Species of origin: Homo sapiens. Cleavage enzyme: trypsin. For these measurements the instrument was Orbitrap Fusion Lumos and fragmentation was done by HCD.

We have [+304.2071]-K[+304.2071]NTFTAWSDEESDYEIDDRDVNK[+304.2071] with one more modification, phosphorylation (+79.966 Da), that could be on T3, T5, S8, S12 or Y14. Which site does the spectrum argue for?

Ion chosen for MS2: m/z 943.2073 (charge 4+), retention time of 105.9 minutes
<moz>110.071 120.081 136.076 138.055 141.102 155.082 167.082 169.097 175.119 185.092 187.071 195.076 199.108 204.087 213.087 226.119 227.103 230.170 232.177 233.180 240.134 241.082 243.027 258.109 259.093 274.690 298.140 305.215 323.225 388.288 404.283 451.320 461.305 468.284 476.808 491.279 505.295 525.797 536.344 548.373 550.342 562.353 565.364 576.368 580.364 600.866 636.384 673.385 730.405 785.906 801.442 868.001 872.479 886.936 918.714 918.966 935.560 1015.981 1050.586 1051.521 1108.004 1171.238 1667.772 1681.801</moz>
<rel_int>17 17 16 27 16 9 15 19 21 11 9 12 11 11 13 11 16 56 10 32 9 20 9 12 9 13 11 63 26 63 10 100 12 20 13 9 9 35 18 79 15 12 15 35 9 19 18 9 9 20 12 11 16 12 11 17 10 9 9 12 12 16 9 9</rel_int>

The modification resides on S8; written in full, [+304.2071]-K[+304.2071]NTFTAWS[+79.9663]DEESDYEIDDRDVNK[+304.2071]. Fits S8, not T5: b5 2+ at 600.866 and b6 2+ at 636.384. The assignment to S8 agrees with y12 2+ at 886.936 and y14 2+ at 1015.981, while the assignment to S12 does not. The ion evidence from b4 2+ at 550.342, b5 2+ at 600.866 and b6 2+ at 636.384 matches a modified S8 and not a modification on T3.

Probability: 0.95
Assignments:
- imm(F), 120.081
- imm(Y), 136.076
- tag ion, 305.215
- y1, 451.320
- y5 2+, 468.284
- b3 2+, 476.808
- y6 2+, 525.797
- b4 2+, 550.342
- y2, 565.364
- b5 2+, 600.866
- b6 2+, 636.384
- y10 2+, 785.906
- y12 2+, 886.936
- p-H3PO4 4+, 918.714
- p-H3PO4 4+ isotope, 918.966
- y5, 935.560
- y14 2+, 1015.981
- y6, 1050.586
- b13-H3PO4 2+, 1051.521
- y16-H3PO4 2+, 1108.004